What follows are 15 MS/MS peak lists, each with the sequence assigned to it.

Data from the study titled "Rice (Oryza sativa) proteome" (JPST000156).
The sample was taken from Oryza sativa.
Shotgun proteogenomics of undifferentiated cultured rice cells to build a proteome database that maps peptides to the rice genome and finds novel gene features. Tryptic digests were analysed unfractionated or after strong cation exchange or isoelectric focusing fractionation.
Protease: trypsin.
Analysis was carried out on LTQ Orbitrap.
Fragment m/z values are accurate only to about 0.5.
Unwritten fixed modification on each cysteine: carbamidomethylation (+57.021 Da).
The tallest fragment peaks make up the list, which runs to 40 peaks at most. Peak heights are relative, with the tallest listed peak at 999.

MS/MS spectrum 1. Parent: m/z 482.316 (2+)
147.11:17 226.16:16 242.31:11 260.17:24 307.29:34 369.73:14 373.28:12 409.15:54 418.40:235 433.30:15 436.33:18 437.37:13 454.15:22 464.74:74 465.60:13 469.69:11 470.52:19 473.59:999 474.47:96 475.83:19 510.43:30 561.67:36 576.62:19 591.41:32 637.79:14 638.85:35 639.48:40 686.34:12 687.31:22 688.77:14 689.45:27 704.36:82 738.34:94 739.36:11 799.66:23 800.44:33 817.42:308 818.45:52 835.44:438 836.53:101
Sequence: KPVEHLLK (99%)
Calculated mass: 962.5913 Da
Bonds covered: 7 of 7
Protein match: Mitochondrial processing peptidase (Os01g0191500, A0A8J8Y727)
Residues: 452-459
Matched peaks:
| m/z | ion |
|---|---|
| 473.59 | p-H2O^2 |
| 835.44 | y7 |
| 817.42 | b7 |
| 418.40 | y7^2 |
| 836.53 | y7+i |
| 738.34 | y6 |
| 704.36 | b6 |
| 639.48 | y5 |
| 307.29 | b3-H2O |
| 800.44 | b7-NH3 |
| 591.41 | b5 |
| 510.43 | y4 |
| 260.17 | y2 |
| 454.15 | b4 |
| 687.31 | b6-NH3 |
| 739.36 | y6+i |

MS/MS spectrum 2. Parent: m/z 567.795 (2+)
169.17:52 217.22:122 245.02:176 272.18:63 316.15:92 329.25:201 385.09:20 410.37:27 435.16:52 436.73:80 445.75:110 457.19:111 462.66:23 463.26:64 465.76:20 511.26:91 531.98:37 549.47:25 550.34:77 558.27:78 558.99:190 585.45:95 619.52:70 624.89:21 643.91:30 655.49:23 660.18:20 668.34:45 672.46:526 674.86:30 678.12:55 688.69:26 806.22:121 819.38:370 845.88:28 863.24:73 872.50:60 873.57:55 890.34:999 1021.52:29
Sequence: IMAFSQQGPR (99%)
Calculated mass: 1133.5652 Da
Bonds covered: 8 of 9
Matched peaks:
| m/z | ion |
|---|---|
| 890.34 | y8 |
| 672.46 | y6 |
| 819.38 | y7 |
| 329.25 | y3 |
| 558.99 | p-H2O^2 |
| 245.02 | b2 |
| 217.22 | a2 |
| 806.22 | b7 |
| 457.19 | y4 |
| 445.75 | y8^2 |
| 585.45 | y5 |
| 316.15 | b3 |
| 511.26 | y9^2 |
| 550.34 | b5 |
| 863.24 | b8 |
| 463.26 | b4 |
| 272.18 | y2 |
| 872.50 | y8-H2O |
| 678.12 | b6 |
| 435.16 | a4 |
| 1021.52 | y9 |
| 410.37 | y7^2 |
| 660.18 | b6-H2O |

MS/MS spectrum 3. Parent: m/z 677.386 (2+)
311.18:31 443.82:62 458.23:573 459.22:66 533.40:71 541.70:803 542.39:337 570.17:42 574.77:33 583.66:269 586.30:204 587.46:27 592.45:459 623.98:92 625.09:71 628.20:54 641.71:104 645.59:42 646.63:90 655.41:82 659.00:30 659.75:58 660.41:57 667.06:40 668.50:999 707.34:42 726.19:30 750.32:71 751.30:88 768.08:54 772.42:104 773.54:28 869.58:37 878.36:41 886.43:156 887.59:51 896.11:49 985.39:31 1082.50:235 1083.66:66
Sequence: VATPVNWKPGER (99%)
Calculated mass: 1352.7201 Da
Bonds covered: 7 of 11
Matched peaks:
| m/z | ion |
|---|---|
| 668.50 | p-H2O^2 |
| 541.70 | y9^2 |
| 458.23 | y4 |
| 592.45 | y10^2 |
| 1082.50 | y9 |
| 586.30 | y5 |
| 886.43 | y7 |
| 772.42 | y6 |
| 751.30 | b7-NH3 |
| 750.32 | b7-H2O |
| 1083.66 | y9+i |
| 459.22 | y4+i |
| 443.82 | y7^2 |
| 887.59 | y7+i |
| 985.39 | y8 |
| 773.54 | y6+i |
| 587.46 | y5+i |

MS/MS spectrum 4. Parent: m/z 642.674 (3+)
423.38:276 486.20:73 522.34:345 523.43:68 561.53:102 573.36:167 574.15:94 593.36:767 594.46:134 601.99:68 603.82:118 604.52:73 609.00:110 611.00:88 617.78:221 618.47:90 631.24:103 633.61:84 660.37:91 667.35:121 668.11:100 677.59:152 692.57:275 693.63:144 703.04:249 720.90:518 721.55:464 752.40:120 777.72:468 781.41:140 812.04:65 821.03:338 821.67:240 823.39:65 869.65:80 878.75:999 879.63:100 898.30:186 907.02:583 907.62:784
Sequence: IGDSLSAHPNELVAVFTR (99%)
Calculated mass: 1925.0007 Da
Bonds covered: 12 of 17
Protein match: Sucrose synthase 1 (SUS1, P31924)
Residues: 20-37
Matched peaks:
| m/z | ion |
|---|---|
| 878.75 | y16^2 |
| 593.36 | y5 |
| 907.02 | y17^2 |
| 720.90 | y13^2 |
| 777.72 | y14^2 |
| 522.34 | y4 |
| 821.03 | y15^2 |
| 423.38 | y3 |
| 692.57 | y6 |
| 703.04 | b14^2 |
| 617.78 | b12^2 |
| 573.36 | b6 or y10^2 |
| 677.59 | y12^2 |
| 693.63 | y6+i |
| 781.41 | b8 |
| 594.46 | y5+i |
| 667.35 | b13^2 |
| 752.40 | b15^2 |
| 609.00 | b12-H2O^2 |
| 561.53 | b11^2 |
| 869.65 | y16-H2O^2 |
| 486.20 | b5 |
| 523.43 | y4+i |
| 812.04 | y15-H2O^2 |

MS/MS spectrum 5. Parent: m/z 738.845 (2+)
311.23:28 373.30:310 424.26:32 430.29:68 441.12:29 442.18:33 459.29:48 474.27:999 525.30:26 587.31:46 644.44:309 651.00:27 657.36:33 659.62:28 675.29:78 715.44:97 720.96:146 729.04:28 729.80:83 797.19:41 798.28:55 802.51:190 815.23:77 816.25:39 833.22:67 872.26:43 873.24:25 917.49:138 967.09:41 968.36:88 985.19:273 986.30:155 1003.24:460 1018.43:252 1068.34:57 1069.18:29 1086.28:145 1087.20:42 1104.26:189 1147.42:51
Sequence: TGGNETDSAGITPTR (99%)
Calculated mass: 1475.6852 Da
Bonds covered: 9 of 14
Matched peaks:
| m/z | ion |
|---|---|
| 474.27 | y4 |
| 1003.24 | b11 |
| 373.30 | y3 |
| 644.44 | y6 |
| 1018.43 | y10 |
| 802.51 | y8 |
| 1104.26 | b12 |
| 917.49 | y9 |
| 715.44 | y7 |
| 729.80 | p-H2O^2 |
| 675.29 | b7 |
| 815.23 | b9-H2O |
| 833.22 | b9 |
| 1147.42 | y11 |
| 587.31 | y5 |
| 872.26 | b10-H2O |
| 657.36 | b7-H2O |
| 442.18 | b5-NH3 |
| 441.12 | b5-H2O |

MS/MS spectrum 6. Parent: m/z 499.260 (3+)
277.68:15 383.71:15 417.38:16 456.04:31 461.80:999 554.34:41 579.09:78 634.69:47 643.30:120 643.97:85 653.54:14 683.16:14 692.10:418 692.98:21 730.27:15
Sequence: IPEFNELVHQNR (99%)
Calculated mass: 1494.7579 Da
Bonds covered: 4 of 11
Matched peaks:
| m/z | ion |
|---|---|
| 461.80 | y11^3 |
| 692.10 | y11^2 |
| 643.30 | y10^2 |
| 579.09 | y9^2 |
| 634.69 | y10-H2O^2 |
| 554.34 | y4 |

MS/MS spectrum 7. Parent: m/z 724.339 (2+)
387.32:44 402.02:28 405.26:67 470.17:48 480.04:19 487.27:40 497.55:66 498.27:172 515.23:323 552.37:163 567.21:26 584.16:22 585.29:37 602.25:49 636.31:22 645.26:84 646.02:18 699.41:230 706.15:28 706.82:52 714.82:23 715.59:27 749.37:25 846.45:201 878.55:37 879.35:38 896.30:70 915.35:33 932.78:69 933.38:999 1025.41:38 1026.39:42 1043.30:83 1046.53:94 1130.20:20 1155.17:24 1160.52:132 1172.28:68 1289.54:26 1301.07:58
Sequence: SAENISFFFEEK (99%)
Calculated mass: 1446.6667 Da
Bonds covered: 8 of 11
Matched peaks:
| m/z | ion |
|---|---|
| 933.38 | y7 |
| 515.23 | b5 |
| 699.41 | y5 |
| 846.45 | y6 |
| 498.27 | b5-NH3 |
| 552.37 | y4 |
| 1160.52 | y9 |
| 1046.53 | y8 |
| 645.26 | y10^2 |
| 1043.30 | b9 |
| 896.30 | b8 |
| 405.26 | y3 |
| 602.25 | b6 |
| 1026.39 | b9-NH3 |
| 487.27 | a5 |
| 1025.41 | b9-H2O |
| 879.35 | b8-NH3 |
| 585.29 | b6-NH3 |
| 878.55 | b8-H2O |
| 915.35 | y7-H2O |
| 402.02 | b4 |
| 1289.54 | y10 |
| 749.37 | b7 |
| 584.16 | b6-H2O |

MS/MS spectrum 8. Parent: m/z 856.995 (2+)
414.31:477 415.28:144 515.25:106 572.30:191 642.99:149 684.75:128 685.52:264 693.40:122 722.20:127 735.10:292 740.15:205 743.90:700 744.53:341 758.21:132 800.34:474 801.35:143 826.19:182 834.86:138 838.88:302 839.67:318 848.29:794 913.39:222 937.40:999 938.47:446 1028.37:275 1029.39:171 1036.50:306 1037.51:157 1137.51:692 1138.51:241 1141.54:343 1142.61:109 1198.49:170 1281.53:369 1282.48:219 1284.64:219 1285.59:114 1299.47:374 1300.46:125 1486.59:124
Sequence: LITTFTVHDLGTPGLK (99%)
Calculated mass: 1711.9509 Da
Bonds covered: 11 of 15
Protein match: Mitochondrial outer membrane protein porin 2 (VDAC2, Q6L5I5)
Residues: 82-97
Matched peaks:
| m/z | ion |
|---|---|
| 937.40 | y9 |
| 848.29 | p-H2O^2 |
| 743.90 | y14^2 |
| 1137.51 | y11 |
| 414.31 | y4 |
| 800.34 | y8 |
| 938.47 | y9+i |
| 1299.47 | b12 |
| 1281.53 | b12-H2O |
| 1141.54 | b10 |
| 1036.50 | y10 |
| 1028.37 | b9 |
| 685.52 | y7 |
| 1138.51 | y11+i |
| 913.39 | b8 |
| 1282.48 | b12-H2O+i |
| 1284.64 | y12 |
| 572.30 | y6 |
| 1029.39 | b9+i |
| 1198.49 | b11 |
| 1037.51 | y10+i |
| 642.99 | y12^2 |
| 415.28 | y4+i |
| 801.35 | y8+i |
| 758.21 | b7-H2O |
| 1300.46 | b12+i |
| 1486.59 | y14 |
| 693.40 | y13^2 |
| 1285.59 | y12+i |
| 1142.61 | b10+i |
| 515.25 | y5 |

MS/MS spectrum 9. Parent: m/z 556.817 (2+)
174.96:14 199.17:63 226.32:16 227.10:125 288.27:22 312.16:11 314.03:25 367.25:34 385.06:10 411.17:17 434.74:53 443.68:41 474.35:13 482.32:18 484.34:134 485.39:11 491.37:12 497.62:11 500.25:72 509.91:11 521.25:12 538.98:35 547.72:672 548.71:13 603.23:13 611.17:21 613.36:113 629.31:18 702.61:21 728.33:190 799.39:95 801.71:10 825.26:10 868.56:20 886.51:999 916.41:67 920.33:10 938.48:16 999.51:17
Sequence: ILSADEPVLR (99%)
Calculated mass: 1111.6237 Da
Bonds covered: 7 of 9
Protein match: Fumarylacetoacetase (FAH, Q6H7M1)
Residues: 101-110
Matched peaks:
| m/z | ion |
|---|---|
| 886.51 | y8 |
| 547.72 | p-H2O^2 |
| 728.33 | y6 |
| 484.34 | y4 |
| 227.10 | b2 |
| 613.36 | y5 |
| 799.39 | y7 |
| 500.25 | b5 |
| 199.17 | a2 |
| 434.74 | y8-H2O^2 |
| 443.68 | y8^2 |
| 367.25 | b4-H2O |
| 288.27 | y2 |
| 611.17 | b6-H2O |
| 629.31 | b6 |
| 938.48 | b9 |
| 485.39 | y4+i |

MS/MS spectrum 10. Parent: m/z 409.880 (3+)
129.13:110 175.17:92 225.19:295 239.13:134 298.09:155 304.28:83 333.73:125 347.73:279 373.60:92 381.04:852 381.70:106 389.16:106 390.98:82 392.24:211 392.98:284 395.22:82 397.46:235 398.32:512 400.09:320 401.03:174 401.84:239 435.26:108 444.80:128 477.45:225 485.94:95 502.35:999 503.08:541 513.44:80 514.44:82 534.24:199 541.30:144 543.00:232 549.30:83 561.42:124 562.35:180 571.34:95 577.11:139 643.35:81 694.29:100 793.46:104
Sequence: SHDRVVVCQK (99%)
Calculated mass: 1226.6190 Da
Bonds covered: 8 of 9
Matched peaks:
| m/z | ion |
|---|---|
| 502.35 | y8^2 |
| 381.04 | y9^3 |
| 225.19 | b2 |
| 347.73 | b6^2 |
| 397.46 | b7^2 |
| 477.45 | b8^2 |
| 534.24 | y4 |
| 298.09 | b5^2 |
| 541.30 | b9^2 |
| 444.80 | y7^2 |
| 435.26 | y3 |
| 793.46 | b7 |
| 694.29 | b6 |

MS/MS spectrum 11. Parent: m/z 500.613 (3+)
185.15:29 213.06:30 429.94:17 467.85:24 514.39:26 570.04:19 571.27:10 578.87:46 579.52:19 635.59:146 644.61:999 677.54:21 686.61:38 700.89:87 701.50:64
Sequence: VLMESIHKSKAEK (90%)
Calculated mass: 1498.8177 Da
Bonds covered: 5 of 12
Matched peaks:
| m/z | ion |
|---|---|
| 644.61 | y11^2 |
| 635.59 | y11-H2O^2 |
| 700.89 | y12^2 |
| 578.87 | y10^2 |
| 213.06 | b2 |
| 185.15 | a2 |
| 514.39 | y9^2 |
| 467.85 | y12^3 |
| 677.54 | b12^2 |

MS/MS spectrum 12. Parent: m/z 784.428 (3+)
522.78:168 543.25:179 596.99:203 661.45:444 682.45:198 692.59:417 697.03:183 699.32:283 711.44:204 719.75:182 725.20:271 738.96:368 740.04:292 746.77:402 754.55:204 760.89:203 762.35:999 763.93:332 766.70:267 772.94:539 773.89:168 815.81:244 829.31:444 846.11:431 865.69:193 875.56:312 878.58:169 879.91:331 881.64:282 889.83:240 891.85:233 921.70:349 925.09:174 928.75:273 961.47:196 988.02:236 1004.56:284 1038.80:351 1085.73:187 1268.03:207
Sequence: VFELLHSPASANPIITSANLTR (90%)
Calculated mass: 2350.2645 Da
Bonds covered: 8 of 21
Protein match: Importin beta 1 (Os05g0353400, B9FH83)
Residues: 435-456
Matched peaks:
| m/z | ion |
|---|---|
| 762.35 | y7 |
| 661.45 | y6 |
| 846.11 | b16^2 |
| 738.96 | b14^2 |
| 1038.80 | b20^2 |
| 875.56 | y8 or y17^2 |
| 889.83 | b17^2 |
| 711.44 | a6 |
| 754.55 | y15-H2O^2 |
| 682.45 | b13^2 |
| 1085.73 | y10 |
| 543.25 | y10^2 |
| 925.09 | b18^2 |

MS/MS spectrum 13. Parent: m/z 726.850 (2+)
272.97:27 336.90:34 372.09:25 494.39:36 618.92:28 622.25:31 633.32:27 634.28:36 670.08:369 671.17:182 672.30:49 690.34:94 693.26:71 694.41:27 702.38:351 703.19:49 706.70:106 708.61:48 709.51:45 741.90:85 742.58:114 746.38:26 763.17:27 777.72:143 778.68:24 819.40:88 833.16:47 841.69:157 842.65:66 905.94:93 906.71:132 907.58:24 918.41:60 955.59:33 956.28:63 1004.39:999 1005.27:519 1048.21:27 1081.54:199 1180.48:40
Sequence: NSAVYVEGDIETR (99%)
Calculated mass: 1451.6892 Da
Bonds covered: 6 of 12
Matched peaks:
| m/z | ion |
|---|---|
| 670.08 | y12^2 |
| 1081.54 | y9 |
| 690.34 | y6 |
| 819.40 | y7 |
| 1180.48 | y10 |
| 634.28 | b6 |
| 633.32 | y5 |
| 272.97 | b3 |
| 746.38 | b7-NH3 |
| 372.09 | b4 |

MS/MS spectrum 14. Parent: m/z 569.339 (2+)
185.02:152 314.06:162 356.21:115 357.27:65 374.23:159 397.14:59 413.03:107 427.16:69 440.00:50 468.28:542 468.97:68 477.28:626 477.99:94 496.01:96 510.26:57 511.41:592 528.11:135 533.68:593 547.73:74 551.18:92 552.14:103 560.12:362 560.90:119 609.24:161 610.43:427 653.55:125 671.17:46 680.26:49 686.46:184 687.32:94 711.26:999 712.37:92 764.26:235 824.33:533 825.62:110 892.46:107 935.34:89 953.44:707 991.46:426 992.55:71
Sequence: AIELTVHQVK (99%)
Calculated mass: 1136.6554 Da
Bonds covered: 9 of 9
Protein match: cysteine desulfurase (Os09g0338400, Q6ERL4)
Residues: 423-432
Matched peaks:
| m/z | ion |
|---|---|
| 711.26 | y6 |
| 953.44 | y8 |
| 477.28 | y8^2 |
| 533.68 | y9^2 |
| 511.41 | y4 |
| 824.33 | y7 |
| 610.43 | y5 |
| 991.46 | b9 |
| 560.12 | p-H2O^2 |
| 764.26 | b7 |
| 314.06 | b3 |
| 609.24 | b6-H2O |
| 374.23 | y3 |
| 185.02 | b2 |
| 528.11 | b5 |
| 356.21 | y3-H2O or y6^2 |
| 413.03 | y7^2 |
| 892.46 | b8 |
| 712.37 | y6+i |
| 935.34 | y8-H2O |
| 992.55 | b9+i |
| 427.16 | b4 |
| 510.26 | b5-H2O |

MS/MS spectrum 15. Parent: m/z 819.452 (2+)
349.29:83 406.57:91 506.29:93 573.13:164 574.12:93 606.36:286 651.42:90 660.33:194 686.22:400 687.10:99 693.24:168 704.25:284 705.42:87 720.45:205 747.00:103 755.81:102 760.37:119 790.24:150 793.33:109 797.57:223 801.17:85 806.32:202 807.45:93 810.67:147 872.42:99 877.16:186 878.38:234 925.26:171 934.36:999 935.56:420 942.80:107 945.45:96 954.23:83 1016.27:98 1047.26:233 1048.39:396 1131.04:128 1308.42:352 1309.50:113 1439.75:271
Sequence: TPMGGFLGALSSLSATK (99%)
Calculated mass: 1636.8494 Da
Bonds covered: 8 of 16
Matched peaks:
| m/z | ion |
|---|---|
| 934.36 | y10 |
| 935.56 | y10+i |
| 686.22 | b7-H2O |
| 1308.42 | y14 |
| 606.36 | y6 |
| 704.25 | b7 |
| 1439.75 | y15 |
| 1047.26 | y11 |
| 720.45 | y15^2 |
| 806.32 | y8 |
| 877.16 | y9 |
| 693.24 | y7 |
| 573.13 | b6-H2O |
| 1309.50 | y14+i |
| 687.10 | b7-H2O+i |
| 945.45 | b10 |
| 807.45 | y8+i |
| 705.42 | b7+i |